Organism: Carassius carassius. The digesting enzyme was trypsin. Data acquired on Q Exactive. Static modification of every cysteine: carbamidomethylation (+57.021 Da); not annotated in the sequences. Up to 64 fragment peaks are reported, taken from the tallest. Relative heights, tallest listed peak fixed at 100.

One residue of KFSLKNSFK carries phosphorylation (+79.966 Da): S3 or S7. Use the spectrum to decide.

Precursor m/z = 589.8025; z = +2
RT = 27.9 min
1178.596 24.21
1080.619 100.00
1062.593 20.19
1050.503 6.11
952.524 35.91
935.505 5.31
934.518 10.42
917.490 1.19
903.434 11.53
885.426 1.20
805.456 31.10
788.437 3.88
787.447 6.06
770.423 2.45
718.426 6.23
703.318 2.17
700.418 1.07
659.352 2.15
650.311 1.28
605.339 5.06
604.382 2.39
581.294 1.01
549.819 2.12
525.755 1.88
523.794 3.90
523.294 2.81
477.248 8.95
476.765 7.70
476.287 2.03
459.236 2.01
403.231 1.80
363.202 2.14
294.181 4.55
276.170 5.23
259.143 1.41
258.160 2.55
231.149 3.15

S7, not S3, is consistent with b(4) at 476.287, b(5) at 604.382 and y(5) at 703.318. The site is S7: KFSLKNS[Phospho]FK.

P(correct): 0.99
Annotated peaks: b(2)-H2O 258.160 | b(2)-NH3 259.143 | b(2) 276.170 | y(2) 294.181 | b(3) 363.202 | y(7)-H3PO4++ 403.231 | b(4) 476.287 | y(8)-H3PO4++ 476.765 | y(4)-H3PO4 477.248 | y(8)++ 525.755 | prec-NH3++ 581.294 | b(5) 604.382 | y(5)-H3PO4 605.339 | b(6)-H2O 700.418 | y(5) 703.318 | b(6) 718.426 | b(7)-H3PO4 787.447 | y(7)-H3PO4 805.456 | b(7) 885.426 | y(7) 903.434 | b(8)-H3PO4 934.518 | y(8)-H3PO4 952.524 | y(8) 1050.503 | prec 1178.596